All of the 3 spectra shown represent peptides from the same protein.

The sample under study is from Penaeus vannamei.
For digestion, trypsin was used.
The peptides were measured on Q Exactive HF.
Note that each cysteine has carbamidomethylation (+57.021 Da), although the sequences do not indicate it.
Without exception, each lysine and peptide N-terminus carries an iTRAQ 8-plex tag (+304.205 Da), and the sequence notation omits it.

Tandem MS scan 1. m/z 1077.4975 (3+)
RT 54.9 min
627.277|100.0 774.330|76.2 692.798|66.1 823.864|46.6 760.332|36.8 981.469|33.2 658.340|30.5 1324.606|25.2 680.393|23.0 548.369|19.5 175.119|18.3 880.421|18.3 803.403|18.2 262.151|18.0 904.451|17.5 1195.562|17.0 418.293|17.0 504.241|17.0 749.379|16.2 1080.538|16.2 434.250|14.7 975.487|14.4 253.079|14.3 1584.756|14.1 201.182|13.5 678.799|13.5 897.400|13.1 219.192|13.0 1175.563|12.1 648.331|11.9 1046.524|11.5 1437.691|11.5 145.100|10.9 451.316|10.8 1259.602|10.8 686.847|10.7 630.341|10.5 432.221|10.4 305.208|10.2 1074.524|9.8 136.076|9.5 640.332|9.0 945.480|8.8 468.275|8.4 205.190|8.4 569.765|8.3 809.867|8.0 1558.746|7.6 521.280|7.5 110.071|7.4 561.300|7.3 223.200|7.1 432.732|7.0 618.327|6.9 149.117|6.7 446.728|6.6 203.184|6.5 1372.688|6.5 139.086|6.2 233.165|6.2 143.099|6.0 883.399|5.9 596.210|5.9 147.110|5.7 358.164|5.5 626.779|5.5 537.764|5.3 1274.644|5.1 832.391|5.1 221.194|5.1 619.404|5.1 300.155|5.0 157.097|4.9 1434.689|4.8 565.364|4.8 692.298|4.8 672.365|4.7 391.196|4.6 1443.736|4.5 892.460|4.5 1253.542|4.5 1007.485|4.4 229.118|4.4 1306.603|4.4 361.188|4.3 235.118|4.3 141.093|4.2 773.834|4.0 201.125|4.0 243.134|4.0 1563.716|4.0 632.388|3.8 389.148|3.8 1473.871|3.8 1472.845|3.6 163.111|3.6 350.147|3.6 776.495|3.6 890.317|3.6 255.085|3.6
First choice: ESHPHDMN(deam)MYVFIEDVTMTSGIESR, almost certain, 99%
Matched peaks:
H immonium 110.071
Y immonium 136.076
y1+ 175.119
int(VT) 201.125
int(HP) 235.118
int(IE) 243.134
y2+ 262.151
int(GIE) 300.155
int(PHD) 350.147
int(IED) 358.164
y3+ 391.196
b1+ 434.250
b5++ 446.728
b6++ 504.241
b2+ 521.280
y5+ 561.300
b7++ 569.765
int(PHDMN(deam)) 596.210
b8++ 627.277
a3+ 630.341
b3-H2O+ 640.332
y6+ 648.331
b3+ 658.340
b9++ 692.798
y7+ 749.379
b10++ 774.330
b11++ 823.864
y8+ 880.421
b5+ 892.460
b12++ 897.400
y9+ 981.469
b6+ 1007.485
y10+ 1080.538
y11+ 1195.562
b8+ 1253.542
y12-H2O+ 1306.603
y12+ 1324.606
y13+ 1437.691
y14+ 1584.756

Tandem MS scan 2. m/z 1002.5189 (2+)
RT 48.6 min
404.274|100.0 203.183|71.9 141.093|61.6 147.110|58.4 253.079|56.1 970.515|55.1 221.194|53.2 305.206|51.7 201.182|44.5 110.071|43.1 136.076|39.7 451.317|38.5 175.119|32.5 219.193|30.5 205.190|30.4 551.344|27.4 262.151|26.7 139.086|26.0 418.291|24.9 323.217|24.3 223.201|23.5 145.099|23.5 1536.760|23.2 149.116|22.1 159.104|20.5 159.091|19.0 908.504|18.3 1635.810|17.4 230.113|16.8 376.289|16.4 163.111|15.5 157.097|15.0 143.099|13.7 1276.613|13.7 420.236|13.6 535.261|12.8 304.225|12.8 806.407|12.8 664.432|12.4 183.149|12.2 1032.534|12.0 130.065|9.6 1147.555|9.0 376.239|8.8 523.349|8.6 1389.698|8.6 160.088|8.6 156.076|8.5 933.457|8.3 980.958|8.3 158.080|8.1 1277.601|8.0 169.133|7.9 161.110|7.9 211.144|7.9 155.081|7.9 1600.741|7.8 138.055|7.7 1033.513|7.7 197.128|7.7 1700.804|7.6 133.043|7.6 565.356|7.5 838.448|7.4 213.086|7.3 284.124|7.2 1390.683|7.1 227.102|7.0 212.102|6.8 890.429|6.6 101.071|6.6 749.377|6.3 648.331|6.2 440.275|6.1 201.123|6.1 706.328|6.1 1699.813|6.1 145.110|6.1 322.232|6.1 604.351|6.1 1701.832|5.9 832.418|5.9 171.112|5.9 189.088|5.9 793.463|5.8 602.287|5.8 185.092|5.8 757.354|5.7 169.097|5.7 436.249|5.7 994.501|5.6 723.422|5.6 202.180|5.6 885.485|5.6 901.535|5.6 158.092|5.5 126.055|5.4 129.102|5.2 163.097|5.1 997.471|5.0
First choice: VFIEDVTM(ox)TSGIESR, almost certain, 99%
Matched peaks:
y1-NH3+ 158.092
y1+ 175.119
y2+ 262.151
a1+ 376.289
b1+ 404.274
a2+ 523.349
b2+ 551.344
y6+ 648.331
b3+ 664.432
y7+ 749.377
b4+ 793.463
y8-CH4SO+ 832.418
b5+ 908.504
y9-CH4SO+ 933.457
parent-CH4SO++ 970.515
y9+ 997.471
y10-CH4SO+ 1032.534
y11-CH4SO+ 1147.555
y14+ 1600.741

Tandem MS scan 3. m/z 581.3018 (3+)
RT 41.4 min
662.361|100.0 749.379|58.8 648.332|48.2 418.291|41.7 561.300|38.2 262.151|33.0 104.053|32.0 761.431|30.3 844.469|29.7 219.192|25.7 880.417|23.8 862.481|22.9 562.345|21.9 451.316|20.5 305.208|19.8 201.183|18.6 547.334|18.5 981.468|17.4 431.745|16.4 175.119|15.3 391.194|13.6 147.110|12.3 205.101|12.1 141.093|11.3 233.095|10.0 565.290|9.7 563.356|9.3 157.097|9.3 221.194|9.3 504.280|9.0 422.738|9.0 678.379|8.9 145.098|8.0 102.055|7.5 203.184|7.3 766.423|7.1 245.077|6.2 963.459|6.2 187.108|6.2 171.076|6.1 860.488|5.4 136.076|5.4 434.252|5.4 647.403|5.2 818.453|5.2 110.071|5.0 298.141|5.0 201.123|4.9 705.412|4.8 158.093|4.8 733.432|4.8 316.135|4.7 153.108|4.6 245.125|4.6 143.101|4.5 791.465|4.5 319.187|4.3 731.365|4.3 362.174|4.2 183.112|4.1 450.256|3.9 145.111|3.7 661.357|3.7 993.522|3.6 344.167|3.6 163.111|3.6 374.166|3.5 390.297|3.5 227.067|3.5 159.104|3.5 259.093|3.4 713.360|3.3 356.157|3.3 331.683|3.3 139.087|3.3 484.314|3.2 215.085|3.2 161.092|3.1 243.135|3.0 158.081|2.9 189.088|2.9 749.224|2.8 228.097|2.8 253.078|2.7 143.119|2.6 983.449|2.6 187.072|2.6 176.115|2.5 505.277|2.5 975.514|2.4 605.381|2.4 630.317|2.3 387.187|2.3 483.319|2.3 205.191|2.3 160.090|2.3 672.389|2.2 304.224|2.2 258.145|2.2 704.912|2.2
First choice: IEDVTMTSGIESR, almost certain, 99%
Matched peaks:
E immonium 102.055
M immonium 104.053
y1-NH3+ 158.093
int(TS-CO) 161.092
int(TS-H2O) 171.076
y1+ 175.119
int(VT-H2O) 183.112
int(TS) 189.088
int(VT) 201.123
int(TM-CO) 205.101
int(TM-H2O) 215.085
int(ED-H2O) 227.067
int(TM) 233.095
int(IE) 243.135
int(ED) 245.077
y2-NH3+ 245.125
int(SGI) 258.145
y2+ 262.151
y3-NH3+ 374.166
int(SGIE) 387.187
a1+ 390.297
y3+ 391.194
y4+ 504.280
b2+ 547.334
y5+ 561.300
y6-H2O+ 630.317
y6+ 648.332
b3+ 662.361
y7-H2O+ 731.365
y7+ 749.379
b4+ 761.431
b5-H2O+ 844.469
b5+ 862.481
y8+ 880.417
y9-H2O+ 963.459
b6-H2O+ 975.514
y9+ 981.468
b6+ 993.522

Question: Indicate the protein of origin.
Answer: C-type lectin (C7M84_000901, A0A3R7QW14).

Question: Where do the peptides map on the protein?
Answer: ESHPHDMNMYVFIEDVTMTSGIESR (121-145), VFIEDVTMTSGIESR (131-145), IEDVTMTSGIESR (133-145).

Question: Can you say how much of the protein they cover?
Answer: The sequence coverage is 25 of 168 residues, equal to 15%.